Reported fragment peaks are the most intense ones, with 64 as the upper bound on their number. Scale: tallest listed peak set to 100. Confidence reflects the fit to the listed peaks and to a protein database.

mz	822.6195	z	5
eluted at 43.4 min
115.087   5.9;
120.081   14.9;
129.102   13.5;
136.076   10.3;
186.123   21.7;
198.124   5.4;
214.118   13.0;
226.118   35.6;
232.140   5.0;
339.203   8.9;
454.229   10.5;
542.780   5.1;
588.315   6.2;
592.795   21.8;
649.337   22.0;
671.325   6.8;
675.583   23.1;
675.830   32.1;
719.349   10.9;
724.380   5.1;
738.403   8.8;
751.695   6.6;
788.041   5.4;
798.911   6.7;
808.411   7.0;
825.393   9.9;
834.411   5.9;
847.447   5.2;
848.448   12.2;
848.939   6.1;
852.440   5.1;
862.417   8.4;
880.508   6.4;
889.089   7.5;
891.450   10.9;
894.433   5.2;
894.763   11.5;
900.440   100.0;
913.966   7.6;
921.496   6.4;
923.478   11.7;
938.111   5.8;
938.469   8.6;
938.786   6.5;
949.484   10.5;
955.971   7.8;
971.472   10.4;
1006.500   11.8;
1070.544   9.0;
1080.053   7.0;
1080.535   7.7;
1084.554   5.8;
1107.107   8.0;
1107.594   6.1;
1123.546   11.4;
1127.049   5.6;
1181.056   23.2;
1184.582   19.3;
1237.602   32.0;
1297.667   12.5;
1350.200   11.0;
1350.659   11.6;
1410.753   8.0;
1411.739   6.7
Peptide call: NVYPHQIAFNLLPQIDSFTENGYTKEELKMLNEGR
Confidence: 0.99
Not ruled out: none
PTMs: none
Chemical formula: C184H282N48O57S
Precursor error: +6.0 ppm
Explained intensity: 62%
Bonds covered: 19 of 34
Source protein: Aspartate-semialdehyde dehydrogenase (asd, B2URK5)
Position in protein: 187-221
Protein's organism: Akkermansia muciniphila
Neutral mass: 4108.061 Da
Peak identities:
900.440 y23^3+
226.118 int. PQ
1237.602 y21^2+
1181.056 y20^2+
649.337 b11^2+
592.795 b10^2+
186.123 a2
1184.582 b10
120.081 imm F
214.118 b2
1297.667 b11
1006.500 y17^2+
923.478 b8
1123.546 y19^2+
891.450 y15^2+
719.349 y6
454.229 int. PQID
136.076 imm Y
825.393 y21^3+
1070.544 b9
339.203 int. LPQ
1410.753 b12
955.971 y16^2+
671.325 y17^3+
588.315 y5
834.411 y14^2+
198.124 int. PQ-CO
847.447 y7
852.440 b7
724.380 y12^2+
232.140 y2

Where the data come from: The sample was prepared from Akkermansia muciniphila ATCC BAA-835. The sample: strain: MucT (ATCC BAA-835); material: cells; medium: basal medium; treatment: vehicle control; time: 21 h. The proteins were cleaved with trypsin. Mass spectrometer Orbitrap Exploris 480, fragmentation HCD.